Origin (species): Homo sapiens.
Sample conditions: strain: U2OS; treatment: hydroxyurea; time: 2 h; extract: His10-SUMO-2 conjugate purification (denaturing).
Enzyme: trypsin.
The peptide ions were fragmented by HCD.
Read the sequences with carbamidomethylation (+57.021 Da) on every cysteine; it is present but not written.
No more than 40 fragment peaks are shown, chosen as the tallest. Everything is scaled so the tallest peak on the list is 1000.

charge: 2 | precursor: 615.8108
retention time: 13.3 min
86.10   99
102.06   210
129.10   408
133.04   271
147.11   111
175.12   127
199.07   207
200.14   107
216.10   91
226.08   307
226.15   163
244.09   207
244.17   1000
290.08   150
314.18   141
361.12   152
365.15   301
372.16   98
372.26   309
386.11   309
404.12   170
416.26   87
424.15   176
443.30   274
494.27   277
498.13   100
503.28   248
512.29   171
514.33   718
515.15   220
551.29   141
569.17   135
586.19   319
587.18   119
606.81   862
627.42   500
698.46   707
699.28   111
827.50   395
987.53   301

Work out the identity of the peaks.
y1	147.11
y2	244.17
y3	372.26
y4	443.30
y5	514.33
y6	627.42
y7	698.46
y8	827.50
y9	987.53
y9++	494.27
y10++	551.29
b2	244.09
b3	404.12
y1-H2O	129.10
y2-H2O	226.15
b2-H2O	226.08
b3-H2O	386.11
b4-H2O	515.15
b5-H2O	586.19
b6-H2O	699.28
a1	102.06
a2	216.10
p-H2O++	606.81
internal AK	200.14
internal CE	290.08
internal CEA	361.12
L/I immonium	86.10
C(cam) immonium	133.04

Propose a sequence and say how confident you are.
ENCEALAAKPK 0.99

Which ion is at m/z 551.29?
m/z 551.29 represents y10++, namely the last 10 residues (NCEALAAKPK), charge 2+.

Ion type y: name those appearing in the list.
y1, y2, y3, y4, y5, y6, y7, y8, y9 and y10.